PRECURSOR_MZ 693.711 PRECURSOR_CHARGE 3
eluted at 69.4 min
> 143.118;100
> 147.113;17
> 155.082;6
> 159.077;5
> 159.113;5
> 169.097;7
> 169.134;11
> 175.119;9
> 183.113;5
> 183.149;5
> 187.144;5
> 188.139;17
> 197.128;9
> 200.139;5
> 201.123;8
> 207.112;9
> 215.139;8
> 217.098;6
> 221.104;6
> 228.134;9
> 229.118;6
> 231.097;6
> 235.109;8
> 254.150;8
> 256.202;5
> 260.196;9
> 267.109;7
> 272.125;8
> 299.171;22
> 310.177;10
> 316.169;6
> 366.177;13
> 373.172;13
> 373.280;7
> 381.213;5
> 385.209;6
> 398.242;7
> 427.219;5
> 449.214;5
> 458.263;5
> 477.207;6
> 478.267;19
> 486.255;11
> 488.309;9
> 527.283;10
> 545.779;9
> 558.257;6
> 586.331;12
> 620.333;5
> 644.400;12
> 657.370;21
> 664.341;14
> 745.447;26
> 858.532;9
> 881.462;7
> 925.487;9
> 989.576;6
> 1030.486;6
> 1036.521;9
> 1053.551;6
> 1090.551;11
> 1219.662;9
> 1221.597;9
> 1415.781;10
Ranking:
1) [Carbamidomethyl]-IQVEHPVTEMITGVDLIK - 0.75
Neutral mass: 2078.111 Da
Labelled peaks: 147.113 = y1+ | 260.196 = y2+ | 373.280 = y3+ | 187.144 = y3++ | 488.309 = y4+ | 644.400 = y6+ | 745.447 = y7+ | 858.532 = y8+ | 989.576 = y9+ | 1219.662 = y11+ | 1415.781 = y13+ | 299.171 = b2+ | 398.242 = b3+ | 527.283 = b4+ | 664.341 = b5+ | 1090.551 = b9+ | 545.779 = b9++ | 1221.597 = b10+ | 381.213 = b3-NH3+ | 143.118 = a1+ | 159.077 = int. TG | 169.134 = int. PV-CO | 183.113 = int. VT-H2O | 197.128 = int. PV | 200.139 = int. QV-CO | 201.123 = int. VT | 215.139 = int. IT | 228.134 = int. QV | 229.118 = int. VE | 231.097 = int. TE | 267.109 = int. EH | 272.125 = int. GVD | 366.177 = int. VEH | 373.172 = int. TGVD | 385.209 = int. GVDL | 427.219 = int. PVTE | 558.257 = int. PVTEM

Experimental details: Sample source (organism): Escherichia coli. The proteins had been digested by trypsin. MS2 spectra: HCD, acquired on Q Exactive.